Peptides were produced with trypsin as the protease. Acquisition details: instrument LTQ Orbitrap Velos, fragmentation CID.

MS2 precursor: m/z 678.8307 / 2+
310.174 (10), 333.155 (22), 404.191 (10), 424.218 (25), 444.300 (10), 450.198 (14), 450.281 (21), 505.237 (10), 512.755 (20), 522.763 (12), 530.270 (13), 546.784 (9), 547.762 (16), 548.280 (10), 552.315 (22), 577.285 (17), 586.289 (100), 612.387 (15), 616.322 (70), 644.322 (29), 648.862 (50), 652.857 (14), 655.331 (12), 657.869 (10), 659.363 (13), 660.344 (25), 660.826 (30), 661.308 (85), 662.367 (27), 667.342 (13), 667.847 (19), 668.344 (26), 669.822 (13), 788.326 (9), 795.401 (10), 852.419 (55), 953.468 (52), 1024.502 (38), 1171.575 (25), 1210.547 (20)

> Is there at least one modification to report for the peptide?
No, none to report.

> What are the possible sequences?
GQFATGNEKNYK (firm, 99%)

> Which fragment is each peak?
y2 310.174, y3 424.218, y4 552.315, y6 795.401, y7 852.419, y8 953.468, y9 1024.502, y9 2+ 512.755, y10 1171.575, y10 2+ 586.289, b3 333.155, b4 404.191, b5 505.237, b11 1210.547, y10-H2O 2+ 577.285, b8-NH3 788.326, prec-H2O 2+ 669.822